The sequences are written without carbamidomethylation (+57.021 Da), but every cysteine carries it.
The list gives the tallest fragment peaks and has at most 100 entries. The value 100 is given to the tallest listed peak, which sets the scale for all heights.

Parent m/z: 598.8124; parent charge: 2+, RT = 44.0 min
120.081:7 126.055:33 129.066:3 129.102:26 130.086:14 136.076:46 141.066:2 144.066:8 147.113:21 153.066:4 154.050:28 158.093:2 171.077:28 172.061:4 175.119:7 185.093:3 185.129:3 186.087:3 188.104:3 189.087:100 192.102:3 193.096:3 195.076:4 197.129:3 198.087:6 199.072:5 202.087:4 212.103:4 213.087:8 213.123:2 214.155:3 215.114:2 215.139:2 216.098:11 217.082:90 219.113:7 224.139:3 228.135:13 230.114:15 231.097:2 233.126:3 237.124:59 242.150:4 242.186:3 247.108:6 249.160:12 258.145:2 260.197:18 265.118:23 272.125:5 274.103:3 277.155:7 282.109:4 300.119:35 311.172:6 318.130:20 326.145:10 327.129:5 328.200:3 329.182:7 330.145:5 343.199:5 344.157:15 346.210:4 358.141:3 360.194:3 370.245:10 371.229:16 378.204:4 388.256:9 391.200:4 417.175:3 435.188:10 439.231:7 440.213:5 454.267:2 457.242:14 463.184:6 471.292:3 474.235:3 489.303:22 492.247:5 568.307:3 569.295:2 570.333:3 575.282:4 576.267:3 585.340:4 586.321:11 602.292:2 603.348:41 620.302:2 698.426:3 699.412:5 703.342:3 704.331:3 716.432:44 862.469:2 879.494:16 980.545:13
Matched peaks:
- y1+ +K, 147.113
- y2+ +L, 260.197
- y3+ +Q, 388.256
- y4+ +T, 489.303
- y5+ +N, 603.348
- y6+ +I, 716.432
- y7+ +Y, 879.494
- y8+ +T, 980.545
- b2+ +SE, 217.082
- b3+ +T, 318.130
- y1-H2O+, 129.102
- y1-NH3+, 130.086
- y2-H2O+, 242.186
- y3-H2O+, 370.245
- y3-NH3+, 371.229
- y4-H2O+, 471.292
- y5-H2O+, 585.340
- y5-NH3+, 586.321
- y6-H2O+, 698.426
- y7-NH3+, 862.469
- b2-H2O+, 199.072
- b3-H2O+, 300.119
- b4-H2O+, 463.184
- b5-H2O+, 576.267
- a2+, 189.087
- int. NT-CO, 188.104
- int. NT-H2O, 198.087
- int. TQ-H2O, 212.103
- int. ET-H2O, 213.087
- int. QL-CO, 214.155
- int. NT, 216.098
- int. IN, 228.135
- int. TQ, 230.114
- int. ET, 231.097
- int. TY-CO, 237.124
- int. QL, 242.150
- int. TY-H2O, 247.108
- int. YI-CO, 249.160
- int. TY, 265.118
- int. YI, 277.155
- int. INT-H2O, 311.172
- int. NTQ-H2O, 326.145
- int. INT, 329.182
- int. TQL, 343.199
- int. NTQ, 344.157
- int. TYI-H2O, 360.194
- int. TYI, 378.204
- int. YIN, 391.200
- int. INTQ, 457.242
- int. TYIN, 492.247
- immonium Y, 136.076
Assignment: SETYINTQLK
Certainty: 99%
PTMs: none
Calculated monoisotopic mass: 1195.6085 Da
Precursor mass error: +1.5 ppm
Backbone bonds with an ion: 8 of 9
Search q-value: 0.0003
Taxon: Treponema denticola
Order not shown by the fragments: S1-E2

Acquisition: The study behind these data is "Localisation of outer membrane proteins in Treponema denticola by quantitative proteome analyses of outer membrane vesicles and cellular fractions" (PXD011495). Species of origin: Treponema denticola ATCC 35405. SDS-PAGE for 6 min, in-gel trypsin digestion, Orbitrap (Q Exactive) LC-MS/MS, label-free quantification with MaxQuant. Experimental condition: strain: ATCC 35405. The protease used was trypsin. Spectra from Q Exactive, fragmentation method HCD.